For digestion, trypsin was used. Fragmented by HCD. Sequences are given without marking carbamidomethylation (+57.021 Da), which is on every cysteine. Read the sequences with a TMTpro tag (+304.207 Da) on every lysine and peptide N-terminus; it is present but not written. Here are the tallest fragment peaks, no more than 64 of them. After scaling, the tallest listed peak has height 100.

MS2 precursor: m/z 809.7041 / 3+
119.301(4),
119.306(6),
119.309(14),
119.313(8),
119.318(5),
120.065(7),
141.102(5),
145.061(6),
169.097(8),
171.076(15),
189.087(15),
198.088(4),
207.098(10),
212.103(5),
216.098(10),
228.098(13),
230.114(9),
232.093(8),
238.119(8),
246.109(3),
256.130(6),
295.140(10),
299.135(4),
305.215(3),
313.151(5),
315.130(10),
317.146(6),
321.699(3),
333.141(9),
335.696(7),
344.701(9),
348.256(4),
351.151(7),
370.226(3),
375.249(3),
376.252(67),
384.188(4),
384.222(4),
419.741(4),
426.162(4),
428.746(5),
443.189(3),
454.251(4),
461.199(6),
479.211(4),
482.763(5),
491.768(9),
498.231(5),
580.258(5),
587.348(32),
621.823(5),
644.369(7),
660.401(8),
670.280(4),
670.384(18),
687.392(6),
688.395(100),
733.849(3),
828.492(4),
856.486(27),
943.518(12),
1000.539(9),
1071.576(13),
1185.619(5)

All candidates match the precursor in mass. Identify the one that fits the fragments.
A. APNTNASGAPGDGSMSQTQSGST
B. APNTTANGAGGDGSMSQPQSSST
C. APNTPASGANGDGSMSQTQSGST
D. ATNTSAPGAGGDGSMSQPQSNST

Answer: C
Number of matched b and y ions: 9 for A, 5 for B, 13 for C and 3 for D.

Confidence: confident, 99%
Fragment matches:
* 120.065 = y1
* 207.098 = y2
* 351.151 = y4
* 479.211 = y5
* 580.258 = y6
* 376.252 = b1
* 587.348 = b3
* 688.395 = b4
* 856.486 = b6
* 943.518 = b7
* 1000.539 = b8
* 1071.576 = b9
* 1185.619 = b10
* 189.087 = y2-18
* 246.109 = y3-18
* 333.141 = y4-18
* 461.199 = y5-18
* 670.384 = b4-18
* 348.256 = a1
* 660.401 = a4
* 828.492 = a6
* 141.102 = PA-28 internal
* 145.061 = SG internal
* 169.097 = PA internal
* 198.088 = NT-18 internal
* 212.103 = PN internal
* 216.098 = NT internal
* 230.114 = QT internal
* 232.093 = SGS internal
* 238.119 = PAS-18 internal
* 256.130 = PAS internal
* 295.140 = PNT-18 internal
* 299.135 = SQT-18 internal
* 313.151 = PNT internal
* 317.146 = SQT internal
* 384.188 = NTPA internal
* 498.231 = PASGAN internal
* 305.215 = tag ion